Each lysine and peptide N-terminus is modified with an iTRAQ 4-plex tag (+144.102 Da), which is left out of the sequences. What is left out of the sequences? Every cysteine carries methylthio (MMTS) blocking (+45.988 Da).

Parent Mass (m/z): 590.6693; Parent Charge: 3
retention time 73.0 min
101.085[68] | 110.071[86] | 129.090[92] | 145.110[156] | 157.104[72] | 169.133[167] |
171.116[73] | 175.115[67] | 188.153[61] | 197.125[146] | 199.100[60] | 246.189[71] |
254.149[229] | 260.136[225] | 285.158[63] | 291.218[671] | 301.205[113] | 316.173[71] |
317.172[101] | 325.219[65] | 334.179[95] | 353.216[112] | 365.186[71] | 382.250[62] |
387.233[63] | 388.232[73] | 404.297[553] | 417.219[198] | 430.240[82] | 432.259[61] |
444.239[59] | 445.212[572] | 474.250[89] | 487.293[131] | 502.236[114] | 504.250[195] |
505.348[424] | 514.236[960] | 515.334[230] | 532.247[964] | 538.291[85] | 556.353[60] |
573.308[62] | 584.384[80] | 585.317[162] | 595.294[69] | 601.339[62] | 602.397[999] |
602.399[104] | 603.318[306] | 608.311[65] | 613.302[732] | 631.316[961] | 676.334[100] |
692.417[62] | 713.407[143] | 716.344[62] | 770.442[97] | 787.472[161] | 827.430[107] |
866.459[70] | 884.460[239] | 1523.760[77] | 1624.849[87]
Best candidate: DGQSVPVGVGQPTLK (confidence 99%)
Elemental formula: C72[13C]6H132N20[15N]2O24; Calculated monoisotopic mass: 1768.9927 Da; Precursor mass error: -3.7 ppm; Explained intensity: 64%; Bond coverage: 11 of 14; Residues whose order the peaks leave open: G2-Q3, P6-V7, G10-Q11
Annotated peaks:
* 532.247 = b4
* 631.316 = b5
* 514.236 = b4-H2O
* 613.302 = b5-H2O
* 291.218 = y1
* 445.212 = b3
* 404.297 = y2
* 505.348 = y3
* 603.318 = a5
* 884.460 = b8
* 254.149 = internal-PVG
* 260.136 = b1
* 417.219 = a3
* 504.250 = a4
* 787.472 = y6
* 145.110 = whole tag
* 353.216 = internal-VPVG
* 827.430 = b7
* 602.399 = y4
* 770.442 = y6-NH3
* 584.384 = y4-H2O
* 866.459 = b8-H2O

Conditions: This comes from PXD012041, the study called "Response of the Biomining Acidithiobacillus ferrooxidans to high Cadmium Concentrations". The sample originates from Acidithiobacillus ferrooxidans ATCC 53993. Recorded for this sample: strain: ATCC 53993; material: cells; itraq mix: control (114), adapted to 100 mM CdSO4 (115), 60 min shock in 75 mM CdSO4 (116). Protease: trypsin. Mass spectrometer used: TripleTOF 5600.